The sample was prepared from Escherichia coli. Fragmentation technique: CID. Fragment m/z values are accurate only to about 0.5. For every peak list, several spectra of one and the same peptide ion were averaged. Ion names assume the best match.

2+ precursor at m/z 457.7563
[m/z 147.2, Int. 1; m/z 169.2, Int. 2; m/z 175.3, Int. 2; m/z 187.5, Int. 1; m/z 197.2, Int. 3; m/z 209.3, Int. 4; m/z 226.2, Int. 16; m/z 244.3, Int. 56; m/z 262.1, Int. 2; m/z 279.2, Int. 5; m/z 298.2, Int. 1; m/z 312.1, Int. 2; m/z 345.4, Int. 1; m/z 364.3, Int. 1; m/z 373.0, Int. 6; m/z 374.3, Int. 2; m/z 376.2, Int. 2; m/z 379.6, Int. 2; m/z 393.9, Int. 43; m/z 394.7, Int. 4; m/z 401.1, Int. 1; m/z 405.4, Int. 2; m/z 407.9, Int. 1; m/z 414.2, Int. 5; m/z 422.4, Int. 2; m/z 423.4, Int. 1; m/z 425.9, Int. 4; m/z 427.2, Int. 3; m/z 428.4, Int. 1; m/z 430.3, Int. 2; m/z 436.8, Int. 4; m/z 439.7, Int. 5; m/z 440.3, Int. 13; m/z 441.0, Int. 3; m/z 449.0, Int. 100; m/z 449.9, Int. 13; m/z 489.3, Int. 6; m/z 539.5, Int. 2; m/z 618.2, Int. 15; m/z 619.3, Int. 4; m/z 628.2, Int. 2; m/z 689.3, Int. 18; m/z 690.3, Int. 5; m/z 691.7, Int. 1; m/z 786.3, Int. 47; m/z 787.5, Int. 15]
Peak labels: 376.2: y3 +NSR, 489.3: y4 +I, 618.2: y5 +E, 689.3: y6 +A, 786.3: y7 +P, 393.9: y7++, 226.2: b2 +KP, 539.5: b5 +AEI, 279.2: b3-H2O, 449.0: parent-H2O++, 619.3: y5 isotope, 690.3: y6 isotope
Possible identities:
#1 KPAEINSR (prob. 0.99)
Formula: C38H67N13O13; Share of listed intensity explained: 61%; Cleavages seen: 5 of 7; Protein: Lipoprotein-releasing system ATP-binding protein LolD (lolD, P75957); Protein positions: 118-125; Residues whose order the peaks leave open: N6-R8